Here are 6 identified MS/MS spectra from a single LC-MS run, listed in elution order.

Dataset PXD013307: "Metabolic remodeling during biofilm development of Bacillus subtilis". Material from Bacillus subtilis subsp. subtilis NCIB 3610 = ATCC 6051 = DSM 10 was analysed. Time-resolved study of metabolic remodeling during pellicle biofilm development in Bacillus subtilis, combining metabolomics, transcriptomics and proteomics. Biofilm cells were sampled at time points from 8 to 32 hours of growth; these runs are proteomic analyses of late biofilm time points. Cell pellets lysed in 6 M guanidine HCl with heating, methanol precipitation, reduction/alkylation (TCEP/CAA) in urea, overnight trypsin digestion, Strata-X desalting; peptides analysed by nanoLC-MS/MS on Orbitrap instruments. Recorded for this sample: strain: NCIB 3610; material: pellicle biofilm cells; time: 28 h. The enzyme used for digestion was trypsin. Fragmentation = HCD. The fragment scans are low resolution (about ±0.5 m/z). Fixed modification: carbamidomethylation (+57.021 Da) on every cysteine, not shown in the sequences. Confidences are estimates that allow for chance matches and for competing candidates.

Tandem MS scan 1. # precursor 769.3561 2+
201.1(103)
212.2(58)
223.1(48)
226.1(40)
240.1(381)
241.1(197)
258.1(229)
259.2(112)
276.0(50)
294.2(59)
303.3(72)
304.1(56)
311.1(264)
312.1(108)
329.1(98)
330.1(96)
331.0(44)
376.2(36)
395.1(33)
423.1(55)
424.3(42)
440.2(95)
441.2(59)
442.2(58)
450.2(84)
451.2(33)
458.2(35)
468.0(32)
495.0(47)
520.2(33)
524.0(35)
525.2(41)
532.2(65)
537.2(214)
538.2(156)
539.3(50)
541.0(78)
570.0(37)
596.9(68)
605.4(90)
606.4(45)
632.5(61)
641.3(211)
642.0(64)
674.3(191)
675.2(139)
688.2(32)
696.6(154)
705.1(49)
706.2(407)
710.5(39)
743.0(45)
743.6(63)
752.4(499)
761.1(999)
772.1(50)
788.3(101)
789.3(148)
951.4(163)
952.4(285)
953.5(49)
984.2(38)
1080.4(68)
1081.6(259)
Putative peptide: EQAEEYNHSFKR [99%]
Modified residues: none
Bonds covered: 8 of 11
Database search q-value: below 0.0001
Labelled peaks:
201.1(103) ?
212.2(58) ?
223.1(48) ?
226.1(40) ?
240.1(381) b2-H2O+
241.1(197) ?
258.1(229) b2+
259.2(112) ?
276.0(50) ?
294.2(59) ?
303.3(72) ?
304.1(56) ?
311.1(264) b3-H2O+
312.1(108) ?
329.1(98) b3+
330.1(96) ?
331.0(44) ?
376.2(36) ?
395.1(33) ?
423.1(55) ?
424.3(42) ?
440.2(95) b4-H2O+
441.2(59) ?
442.2(58) ?
450.2(84) y3+
451.2(33) y3+ 13C
458.2(35) b4+
468.0(32) ?
495.0(47) ?
520.2(33) y4-NH3+
524.0(35) ?
525.2(41) ?
532.2(65) ?
537.2(214) y4+
538.2(156) ?
539.3(50) ?
541.0(78) ?
570.0(37) b5-NH3+
596.9(68) ?
605.4(90) y9++
606.4(45) ?
632.5(61) ?
641.3(211) y10++
642.0(64) ?
674.3(191) y5+
675.2(139) ?
688.2(32) ?
696.6(154) ?
705.1(49) ?
706.2(407) ?
710.5(39) ?
743.0(45) ?
743.6(63) ?
752.4(499) ?
761.1(999) ?
772.1(50) ?
788.3(101) y6+
789.3(148) ?
951.4(163) y7+
952.4(285) ?
953.5(49) ?
984.2(38) ?
1080.4(68) y8+
1081.6(259) ?

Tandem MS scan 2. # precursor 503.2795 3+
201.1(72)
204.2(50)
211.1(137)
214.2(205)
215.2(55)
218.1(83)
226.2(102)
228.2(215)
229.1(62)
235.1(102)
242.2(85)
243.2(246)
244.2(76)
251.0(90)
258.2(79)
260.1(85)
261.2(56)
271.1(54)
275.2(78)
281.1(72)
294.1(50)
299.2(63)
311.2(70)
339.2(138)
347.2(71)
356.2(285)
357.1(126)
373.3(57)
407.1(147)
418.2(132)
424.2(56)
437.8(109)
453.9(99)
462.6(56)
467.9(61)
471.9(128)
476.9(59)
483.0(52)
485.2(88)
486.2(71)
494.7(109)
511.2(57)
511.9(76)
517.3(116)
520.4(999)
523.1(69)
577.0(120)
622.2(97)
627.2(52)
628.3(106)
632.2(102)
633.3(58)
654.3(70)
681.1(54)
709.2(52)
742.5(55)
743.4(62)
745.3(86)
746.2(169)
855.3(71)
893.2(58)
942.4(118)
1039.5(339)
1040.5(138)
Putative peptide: LNQIPSNSHVSLAK [99%]
Modified residues: none
Bonds covered: 9 of 13
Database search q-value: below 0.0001
Labelled peaks:
201.1(72) y2-NH3+
204.2(50) ?
211.1(137) b2-NH3+
214.2(205) ?
215.2(55) ?
218.1(83) y2+
226.2(102) ?
228.2(215) b2+
229.1(62) ?
235.1(102) b4++
242.2(85) ?
243.2(246) ?
244.2(76) ?
251.0(90) ?
258.2(79) ?
260.1(85) ?
261.2(56) ?
271.1(54) ?
275.2(78) ?
281.1(72) ?
294.1(50) ?
299.2(63) ?
311.2(70) ?
339.2(138) b3-NH3+
347.2(71) ?
356.2(285) b3+
357.1(126) ?
373.3(57) ?
407.1(147) ?
418.2(132) y4+
424.2(56) ?
437.8(109) ?
453.9(99) ?
462.6(56) ?
467.9(61) ?
471.9(128) y9++
476.9(59) ?
483.0(52) ?
485.2(88) ?
486.2(71) ?
494.7(109) ?
511.2(57) ?
511.9(76) ?
517.3(116) y5+
520.4(999) y10++
523.1(69) ?
577.0(120) y11++
622.2(97) ?
627.2(52) ?
628.3(106) ?
632.2(102) ?
633.3(58) ?
654.3(70) y6+
681.1(54) ?
709.2(52) ?
742.5(55) ?
743.4(62) ?
745.3(86) ?
746.2(169) ?
855.3(71) y8+
893.2(58) ?
942.4(118) y9+
1039.5(339) y10+
1040.5(138) y10+ 13C

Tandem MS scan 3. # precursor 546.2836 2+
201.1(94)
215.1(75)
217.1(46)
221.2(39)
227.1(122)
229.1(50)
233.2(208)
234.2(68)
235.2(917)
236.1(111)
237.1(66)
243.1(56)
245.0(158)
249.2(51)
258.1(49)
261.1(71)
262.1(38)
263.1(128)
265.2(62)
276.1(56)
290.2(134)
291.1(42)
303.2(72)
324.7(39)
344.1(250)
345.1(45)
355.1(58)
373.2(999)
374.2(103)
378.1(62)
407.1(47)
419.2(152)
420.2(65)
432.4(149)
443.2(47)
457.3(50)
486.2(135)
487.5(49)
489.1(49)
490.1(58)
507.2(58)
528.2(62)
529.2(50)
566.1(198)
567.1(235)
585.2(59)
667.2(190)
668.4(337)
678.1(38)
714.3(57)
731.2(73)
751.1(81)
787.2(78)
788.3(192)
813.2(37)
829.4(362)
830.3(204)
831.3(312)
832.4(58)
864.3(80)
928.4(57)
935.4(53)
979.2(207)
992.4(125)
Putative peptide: YVDEVIPEK [99%]
Modified residues: none
Bonds covered: 6 of 8
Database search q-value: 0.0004
Labelled peaks:
201.1(94) ?
215.1(75) ?
217.1(46) ?
221.2(39) ?
227.1(122) ?
229.1(50) ?
233.2(208) ?
234.2(68) ?
235.2(917) a2+
236.1(111) ?
237.1(66) ?
243.1(56) ?
245.0(158) b2-H2O+
249.2(51) ?
258.1(49) y2-H2O+
261.1(71) ?
262.1(38) ?
263.1(128) b2+
265.2(62) ?
276.1(56) y2+
290.2(134) ?
291.1(42) ?
303.2(72) ?
324.7(39) ?
344.1(250) ?
345.1(45) ?
355.1(58) y3-H2O+
373.2(999) y3+
374.2(103) y3+ 13C
378.1(62) b3+
407.1(47) ?
419.2(152) ?
420.2(65) ?
432.4(149) ?
443.2(47) ?
457.3(50) ?
486.2(135) y4+
487.5(49) ?
489.1(49) b4-H2O+
490.1(58) ?
507.2(58) b4+
528.2(62) ?
529.2(50) ?
566.1(198) ?
567.1(235) ?
585.2(59) y5+
667.2(190) ?
668.4(337) ?
678.1(38) ?
714.3(57) y6+
731.2(73) ?
751.1(81) ?
787.2(78) ?
788.3(192) ?
813.2(37) ?
829.4(362) y7+
830.3(204) y7+ 13C
831.3(312) ?
832.4(58) ?
864.3(80) ?
928.4(57) ?
935.4(53) ?
979.2(207) ?
992.4(125) ?

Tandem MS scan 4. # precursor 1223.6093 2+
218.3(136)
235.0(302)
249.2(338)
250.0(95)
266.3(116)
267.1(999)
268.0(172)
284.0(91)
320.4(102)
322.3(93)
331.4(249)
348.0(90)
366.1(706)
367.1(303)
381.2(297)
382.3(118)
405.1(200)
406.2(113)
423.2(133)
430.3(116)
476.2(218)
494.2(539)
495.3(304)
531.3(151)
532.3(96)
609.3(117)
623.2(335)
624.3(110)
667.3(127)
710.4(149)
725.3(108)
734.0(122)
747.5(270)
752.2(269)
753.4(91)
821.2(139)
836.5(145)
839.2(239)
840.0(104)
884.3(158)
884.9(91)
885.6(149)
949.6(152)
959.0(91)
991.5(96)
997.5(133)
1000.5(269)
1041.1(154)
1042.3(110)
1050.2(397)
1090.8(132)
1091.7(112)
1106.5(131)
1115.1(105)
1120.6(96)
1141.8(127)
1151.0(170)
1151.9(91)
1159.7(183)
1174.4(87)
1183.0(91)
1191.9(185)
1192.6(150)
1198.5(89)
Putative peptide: EHVGAEESPALEAELHSETVIAK [99%]
Modified residues: none
Bonds covered: 15 of 22
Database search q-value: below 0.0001
Labelled peaks:
218.3(136) y2+
235.0(302) ?
249.2(338) b2-H2O+
250.0(95) ?
266.3(116) ?
267.1(999) b2+
268.0(172) ?
284.0(91) ?
320.4(102) ?
322.3(93) ?
331.4(249) y3+
348.0(90) b3-H2O+
366.1(706) b3+
367.1(303) ?
381.2(297) ?
382.3(118) ?
405.1(200) b4-H2O+
406.2(113) ?
423.2(133) b4+
430.3(116) y4+
476.2(218) b5-H2O+
494.2(539) b5+
495.3(304) ?
531.3(151) y5+
532.3(96) ?
609.3(117) ?
623.2(335) b6+
624.3(110) b6+ 13C
667.3(127) ?
710.4(149) ?
725.3(108) ?
734.0(122) ?
747.5(270) y7+
752.2(269) b7+
753.4(91) ?
821.2(139) b8-H2O+
836.5(145) ?
839.2(239) b8+
840.0(104) b8+ 13C
884.3(158) y8+
884.9(91) ?
885.6(149) ?
949.6(152) ?
959.0(91) ?
991.5(96) ?
997.5(133) y9+
1000.5(269) ?
1041.1(154) y20++
1042.3(110) ?
1050.2(397) ?
1090.8(132) y21++
1091.7(112) ?
1106.5(131) ?
1115.1(105) ?
1120.6(96) b11+
1141.8(127) ?
1151.0(170) ?
1151.9(91) ?
1159.7(183) ?
1174.4(87) ?
1183.0(91) ?
1191.9(185) ?
1192.6(150) ?
1198.5(89) ?

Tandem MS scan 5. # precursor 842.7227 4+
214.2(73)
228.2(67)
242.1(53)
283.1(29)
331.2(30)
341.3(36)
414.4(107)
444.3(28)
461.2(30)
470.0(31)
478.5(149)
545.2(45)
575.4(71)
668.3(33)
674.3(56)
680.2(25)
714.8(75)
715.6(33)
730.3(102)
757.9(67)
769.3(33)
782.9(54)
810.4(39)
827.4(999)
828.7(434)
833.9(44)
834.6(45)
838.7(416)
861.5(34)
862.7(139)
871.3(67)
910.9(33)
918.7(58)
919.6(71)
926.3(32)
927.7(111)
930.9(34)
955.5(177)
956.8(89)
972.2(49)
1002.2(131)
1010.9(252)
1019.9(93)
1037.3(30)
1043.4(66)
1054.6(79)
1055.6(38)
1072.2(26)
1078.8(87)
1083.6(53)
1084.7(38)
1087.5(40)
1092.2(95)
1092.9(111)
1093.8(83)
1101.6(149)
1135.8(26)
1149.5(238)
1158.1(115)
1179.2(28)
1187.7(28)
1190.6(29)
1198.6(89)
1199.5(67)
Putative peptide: QLVNHGHILVDGSRVDIPSYLVKPGQTIGVR [99%]
Modified residues: none
Bonds covered: 11 of 30
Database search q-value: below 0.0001
Labelled peaks:
214.2(73) ?
228.2(67) ?
242.1(53) b2+
283.1(29) ?
331.2(30) y3+
341.3(36) b3+
414.4(107) y8++
444.3(28) y4+
461.2(30) ?
470.0(31) ?
478.5(149) y9++
545.2(45) y5+
575.4(71) ?
668.3(33) ?
674.3(56) ?
680.2(25) ?
714.8(75) ?
715.6(33) ?
730.3(102) y7+
757.9(67) ?
769.3(33) ?
782.9(54) ?
810.4(39) y8-NH3+
827.4(999) y8+
828.7(434) ?
833.9(44) ?
834.6(45) ?
838.7(416) ?
861.5(34) ?
862.7(139) ?
871.3(67) ?
910.9(33) ?
918.7(58) ?
919.6(71) ?
926.3(32) ?
927.7(111) b17++
930.9(34) ?
955.5(177) y9+
956.8(89) ?
972.2(49) ?
1002.2(131) ?
1010.9(252) b19-NH3++ or b19-H2O++
1019.9(93) b19++
1037.3(30) ?
1043.4(66) ?
1054.6(79) y10+
1055.6(38) y10+ 13C
1072.2(26) ?
1078.8(87) ?
1083.6(53) ?
1084.7(38) ?
1087.5(40) ?
1092.2(95) b20-H2O++
1092.9(111) ?
1093.8(83) ?
1101.6(149) ?
1135.8(26) ?
1149.5(238) ?
1158.1(115) b21++
1179.2(28) ?
1187.7(28) ?
1190.6(29) ?
1198.6(89) ?
1199.5(67) ?

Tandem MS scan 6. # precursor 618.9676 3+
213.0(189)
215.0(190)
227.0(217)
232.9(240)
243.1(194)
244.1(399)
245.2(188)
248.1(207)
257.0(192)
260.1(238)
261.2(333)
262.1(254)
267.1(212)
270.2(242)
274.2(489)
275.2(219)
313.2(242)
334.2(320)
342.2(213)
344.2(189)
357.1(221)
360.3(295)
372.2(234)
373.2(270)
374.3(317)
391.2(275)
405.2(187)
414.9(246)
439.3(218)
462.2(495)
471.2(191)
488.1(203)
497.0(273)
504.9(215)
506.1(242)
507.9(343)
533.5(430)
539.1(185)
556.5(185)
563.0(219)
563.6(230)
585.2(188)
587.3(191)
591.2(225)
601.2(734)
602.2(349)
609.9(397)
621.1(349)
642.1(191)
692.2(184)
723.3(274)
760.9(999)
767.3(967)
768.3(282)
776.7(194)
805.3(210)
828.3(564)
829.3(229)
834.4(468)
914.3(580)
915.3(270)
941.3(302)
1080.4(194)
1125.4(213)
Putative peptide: QISQGAGADLFFSAAEDK [99%]
Modified residues: none
Bonds covered: 9 of 17
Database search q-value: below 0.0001
Labelled peaks:
213.0(189) ?
215.0(190) ?
227.0(217) ?
232.9(240) ?
243.1(194) ?
244.1(399) ?
245.2(188) ?
248.1(207) ?
257.0(192) ?
260.1(238) ?
261.2(333) ?
262.1(254) y2+
267.1(212) y5++
270.2(242) ?
274.2(489) ?
275.2(219) ?
313.2(242) ?
334.2(320) ?
342.2(213) ?
344.2(189) ?
357.1(221) ?
360.3(295) ?
372.2(234) ?
373.2(270) ?
374.3(317) ?
391.2(275) y3+
405.2(187) ?
414.9(246) b9++
439.3(218) ?
462.2(495) y4+
471.2(191) b10++
488.1(203) ?
497.0(273) ?
504.9(215) ?
506.1(242) ?
507.9(343) ?
533.5(430) ?
539.1(185) ?
556.5(185) ?
563.0(219) ?
563.6(230) ?
585.2(188) b6+
587.3(191) ?
591.2(225) ?
601.2(734) ?
602.2(349) ?
609.9(397) ?
621.1(349) ?
642.1(191) b7+
692.2(184) ?
723.3(274) ?
760.9(999) ?
767.3(967) y7+
768.3(282) y7+ 13C
776.7(194) ?
805.3(210) ?
828.3(564) b9+
829.3(229) b9+ 13C
834.4(468) ?
914.3(580) y8+
915.3(270) y8+ 13C
941.3(302) b10+
1080.4(194) ?
1125.4(213) y10-NH3+